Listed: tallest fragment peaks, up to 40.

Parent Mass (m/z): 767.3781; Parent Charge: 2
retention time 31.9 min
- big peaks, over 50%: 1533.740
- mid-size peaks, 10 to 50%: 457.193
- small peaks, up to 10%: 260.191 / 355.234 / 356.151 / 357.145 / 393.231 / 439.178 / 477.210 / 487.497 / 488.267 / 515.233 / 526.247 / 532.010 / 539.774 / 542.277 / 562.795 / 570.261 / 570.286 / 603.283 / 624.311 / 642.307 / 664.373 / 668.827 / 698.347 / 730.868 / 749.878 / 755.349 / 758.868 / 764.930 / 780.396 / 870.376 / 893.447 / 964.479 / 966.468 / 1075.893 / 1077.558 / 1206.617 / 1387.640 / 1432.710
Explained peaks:
664.373 y(6)
893.447 y(8) +ND
964.479 y(9) +A
1077.558 y(10) +I
1206.617 y(11) +E
1432.710 y(13) +PE
457.193 b(4)
570.286 b(5) +I
755.349 b(7) +AN
870.376 b(8) +D
1387.640 b(13)
439.178 b(4)-H2O
758.868 p-NH3²⁺
1533.740 p
Plausible peptides:
1. TPEEIANDTTAMIK: 0.99
Modifications: none
Monoisotopic mass: 1532.7392 Da
Mass error: +1.6 ppm
Matched intensity: 77%
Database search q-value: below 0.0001
Protein match: Conserved domain protein (BruAb2_0638, Q577Y5)
Location: 319-332
Neutral mass: 1532.742 Da

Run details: The material is from Brucella abortus. Conditions of this sample: material: cell lysate; extract: Strep-tag affinity pull-down of MpcA (MagStrep XT beads). The protease here was trypsin. The spectra were recorded on timsTOF Pro.